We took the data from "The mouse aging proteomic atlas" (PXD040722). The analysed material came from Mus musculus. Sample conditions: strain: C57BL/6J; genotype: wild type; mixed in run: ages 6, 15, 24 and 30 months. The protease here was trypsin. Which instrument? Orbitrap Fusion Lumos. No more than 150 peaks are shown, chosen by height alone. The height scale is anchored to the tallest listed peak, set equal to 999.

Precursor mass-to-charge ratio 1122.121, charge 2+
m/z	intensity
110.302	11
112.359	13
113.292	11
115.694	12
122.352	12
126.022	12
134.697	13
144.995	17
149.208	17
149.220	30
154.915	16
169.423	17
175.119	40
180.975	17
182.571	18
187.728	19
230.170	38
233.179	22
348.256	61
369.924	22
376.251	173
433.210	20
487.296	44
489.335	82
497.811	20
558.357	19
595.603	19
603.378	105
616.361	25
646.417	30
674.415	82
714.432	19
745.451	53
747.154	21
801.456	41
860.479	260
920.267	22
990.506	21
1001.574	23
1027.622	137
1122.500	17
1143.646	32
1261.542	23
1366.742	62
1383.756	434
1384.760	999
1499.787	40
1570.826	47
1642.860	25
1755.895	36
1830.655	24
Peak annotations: 175.119 [y1+] | 487.296 [y4+] | 801.456 [y7+] | 1027.622 [y9+] | 1383.756 [y13+] | 376.251 [b1+] | 489.335 [b2+] | 603.378 [b3+] | 674.415 [b4+] | 745.451 [b5+] | 860.479 [b6+] | 1366.742 [y13-NH3+] | 348.256 [a1+] | 646.417 [a4+]
Likeliest peptide: [TMTpro]-ALNAADPGSDLLSVQALQR (99%)
Mods: a TMTpro tag on the N-terminus
Explained intensity: 48%
Bonds covered: 10 of 18
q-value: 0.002
Protein's organism: Mus musculus
Observed mass: 2242.227 Da
Order not shown by the fragments: P7-D10, S13-Q15, A16-Q18